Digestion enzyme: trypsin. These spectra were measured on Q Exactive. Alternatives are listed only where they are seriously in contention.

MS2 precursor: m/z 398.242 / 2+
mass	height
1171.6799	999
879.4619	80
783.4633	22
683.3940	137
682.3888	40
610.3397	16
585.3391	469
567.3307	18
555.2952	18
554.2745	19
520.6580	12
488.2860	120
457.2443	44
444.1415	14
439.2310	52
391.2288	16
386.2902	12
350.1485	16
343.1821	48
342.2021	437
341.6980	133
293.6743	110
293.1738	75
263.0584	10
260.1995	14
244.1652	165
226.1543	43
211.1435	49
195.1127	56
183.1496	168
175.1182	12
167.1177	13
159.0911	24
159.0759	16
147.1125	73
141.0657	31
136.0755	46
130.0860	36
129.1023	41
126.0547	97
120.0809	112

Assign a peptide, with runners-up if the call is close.
IPPPFPK
Assignment confidence: 99%

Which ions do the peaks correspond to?
147.1125: y1 +K
244.1652: y2 +P
391.2288: y3 +F
488.2860: y4 +P
585.3391: y5 +P
293.1738: y5(2+)
682.3888: y6 +P
341.6980: y6(2+)
211.1435: b2 +IP
129.1023: y1-18
130.0860: y1-17
226.1543: y2-18
183.1496: a2
439.2310: int(PPPF)
120.0809: imm(F)

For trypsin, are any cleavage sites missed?
None present.